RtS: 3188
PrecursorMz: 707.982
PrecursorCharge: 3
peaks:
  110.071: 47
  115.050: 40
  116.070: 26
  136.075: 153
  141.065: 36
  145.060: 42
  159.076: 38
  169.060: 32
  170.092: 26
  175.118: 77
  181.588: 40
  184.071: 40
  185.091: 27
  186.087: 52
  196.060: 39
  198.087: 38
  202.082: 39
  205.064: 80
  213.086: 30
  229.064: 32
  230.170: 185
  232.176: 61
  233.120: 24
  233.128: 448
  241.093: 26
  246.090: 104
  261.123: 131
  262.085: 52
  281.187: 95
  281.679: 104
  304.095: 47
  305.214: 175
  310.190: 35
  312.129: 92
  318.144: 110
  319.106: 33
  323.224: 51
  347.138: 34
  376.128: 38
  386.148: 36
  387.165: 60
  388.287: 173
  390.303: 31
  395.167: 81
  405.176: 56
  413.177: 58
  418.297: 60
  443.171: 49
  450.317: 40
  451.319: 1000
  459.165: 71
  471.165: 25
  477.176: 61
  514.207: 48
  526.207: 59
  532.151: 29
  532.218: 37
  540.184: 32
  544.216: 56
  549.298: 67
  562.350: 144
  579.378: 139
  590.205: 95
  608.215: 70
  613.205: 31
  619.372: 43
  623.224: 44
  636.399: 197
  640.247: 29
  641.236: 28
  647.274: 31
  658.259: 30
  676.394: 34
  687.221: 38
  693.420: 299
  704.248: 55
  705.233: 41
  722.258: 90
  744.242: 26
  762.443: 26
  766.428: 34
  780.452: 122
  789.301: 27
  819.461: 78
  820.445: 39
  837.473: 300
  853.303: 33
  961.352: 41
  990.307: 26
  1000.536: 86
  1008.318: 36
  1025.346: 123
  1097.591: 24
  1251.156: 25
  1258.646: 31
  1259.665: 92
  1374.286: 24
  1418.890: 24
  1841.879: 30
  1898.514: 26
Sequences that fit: {"M[Oxidation]GGGGTMNMGDPYGSGGQK[TMTpro]": "very high"}
Protein: Splicing factor, proline- and glutamine-rich (Sfpq, Q8VIJ6)
Identified fragments: {"115.050": "int GG", "136.075": "immonium Y", "141.065": "b2-CH4SO", "145.060": "int GS", "159.076": "int GT", "184.071": "int GSG-H2O", "185.091": "int DP-CO", "186.087": "int GQ", "198.087": "b3-CH4SO", "202.082": "int GSG", "205.064": "b2", "213.086": "int DP", "233.128": "int PY-CO", "246.090": "int MN", "261.123": "int PY", "262.085": "b3", "281.679": "y2-NH3 2+", "304.095": "int MGD", "305.214": "whole tag", "310.190": "y3-NH3 2+", "312.129": "b5-CH4SO", "318.144": "int PYG", "319.106": "b4", "347.138": "int TMN", "376.128": "b5", "405.176": "int PYGS", "413.177": "b6-CH4SO", "451.319": "y1", "459.165": "b6-H2O", "477.176": "b6", "544.216": "b7-CH4SO", "549.298": "y8 2+", "562.350": "y2-NH3", "579.378": "y2", "590.205": "b7-H2O", "608.215": "b7", "619.372": "y3-NH3", "636.399": "y3", "658.259": "b8-CH4SO", "676.394": "y4-NH3", "693.420": "y4", "704.248": "b8-H2O", "705.233": "b8-NH3", "722.258": "b8", "762.443": "y5-H2O", "780.452": "y5", "789.301": "b9-CH4SO", "819.461": "y6-H2O", "820.445": "y6-NH3", "837.473": "y6", "853.303": "b9", "961.352": "b11-CH4SO", "1000.536": "y7", "1008.318": "b11-NH3", "1025.346": "b11", "1097.591": "y8"}

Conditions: Organism of origin: Mus musculus. Conditions of this sample: material: chondrocytes; extract: total protein (unenriched); fraction: 03. Proteolytic enzyme: trypsin. Data acquired on Orbitrap Fusion Lumos.